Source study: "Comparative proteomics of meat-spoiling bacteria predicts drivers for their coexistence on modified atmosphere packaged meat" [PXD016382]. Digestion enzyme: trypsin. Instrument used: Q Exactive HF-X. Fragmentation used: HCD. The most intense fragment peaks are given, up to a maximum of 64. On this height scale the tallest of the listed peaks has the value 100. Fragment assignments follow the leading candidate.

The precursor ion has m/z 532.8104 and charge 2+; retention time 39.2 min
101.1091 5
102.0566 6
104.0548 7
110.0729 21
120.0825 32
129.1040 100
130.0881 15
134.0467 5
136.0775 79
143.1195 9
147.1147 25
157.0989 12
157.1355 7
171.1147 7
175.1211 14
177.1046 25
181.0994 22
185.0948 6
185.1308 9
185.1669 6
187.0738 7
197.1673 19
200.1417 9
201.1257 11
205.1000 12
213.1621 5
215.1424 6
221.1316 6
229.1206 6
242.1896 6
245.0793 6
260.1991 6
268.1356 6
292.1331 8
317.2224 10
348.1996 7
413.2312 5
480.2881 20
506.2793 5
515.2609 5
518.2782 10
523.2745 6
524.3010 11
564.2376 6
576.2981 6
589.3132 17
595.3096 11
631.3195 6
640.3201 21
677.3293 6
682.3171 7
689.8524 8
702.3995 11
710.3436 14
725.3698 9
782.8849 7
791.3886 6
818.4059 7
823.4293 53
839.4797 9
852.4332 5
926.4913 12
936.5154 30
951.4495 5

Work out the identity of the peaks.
{"147.1147": "y1", "260.1991": "y2", "317.2224": "y3", "480.2881": "y4", "710.3436": "y6", "823.4293": "y7", "936.5154": "y8", "242.1896": "b2", "129.1040": "y1-H2O", "130.0881": "y1-NH3", "101.1091": "a1", "524.3010": "p-NH3²⁺", "136.0775": "Imm-Y"}

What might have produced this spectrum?
1. KILDDYGLK [99%]
Likely also present: YQGFADAVSEHSHLATQNR, 4+, precursor 533.51. Ions: y1 175.1211, b2 292.1331, y4 518.2782, y5 589.3132, y6 702.3995, y8 926.4913